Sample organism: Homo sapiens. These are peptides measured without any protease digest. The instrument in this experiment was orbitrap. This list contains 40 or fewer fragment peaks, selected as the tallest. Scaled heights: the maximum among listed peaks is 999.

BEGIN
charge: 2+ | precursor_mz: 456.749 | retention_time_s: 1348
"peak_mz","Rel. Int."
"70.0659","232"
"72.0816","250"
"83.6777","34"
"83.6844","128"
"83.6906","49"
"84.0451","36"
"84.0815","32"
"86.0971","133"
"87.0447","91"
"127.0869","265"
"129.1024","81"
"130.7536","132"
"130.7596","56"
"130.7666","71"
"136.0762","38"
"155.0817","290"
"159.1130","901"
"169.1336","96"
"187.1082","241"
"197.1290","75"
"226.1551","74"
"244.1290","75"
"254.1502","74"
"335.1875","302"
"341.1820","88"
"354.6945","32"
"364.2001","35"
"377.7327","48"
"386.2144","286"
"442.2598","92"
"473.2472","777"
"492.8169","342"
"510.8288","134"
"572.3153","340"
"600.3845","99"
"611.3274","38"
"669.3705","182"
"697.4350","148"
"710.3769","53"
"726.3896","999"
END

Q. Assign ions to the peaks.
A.
ion	m/z
y3+ +PNR	386.2144
y4+ +S	473.2472
y5+ +V	572.3153
y6+ +P	669.3705
y6++	335.1875
y7+ +G	726.3896
b2+ +SV	187.1082
b3+ +G	244.1290
b4+ +P	341.1820
y7-H2O++	354.6945
a2+	159.1130
internal GP-CO	127.0869
internal GP	155.0817
internal PV-CO	169.1336
internal PV	197.1290
internal VGP	254.1502
immonium P	70.0659
immonium V	72.0816

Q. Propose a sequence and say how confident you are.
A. SVGPVSPNR
Confidence in the match: 99%
Also possible: none in contention

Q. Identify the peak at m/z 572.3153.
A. Peak m/z 572.3153 -> y5+: the last 5 residues (VSPNR), charge 1+.

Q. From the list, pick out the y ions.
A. y3, y4, y5, y6 and y7.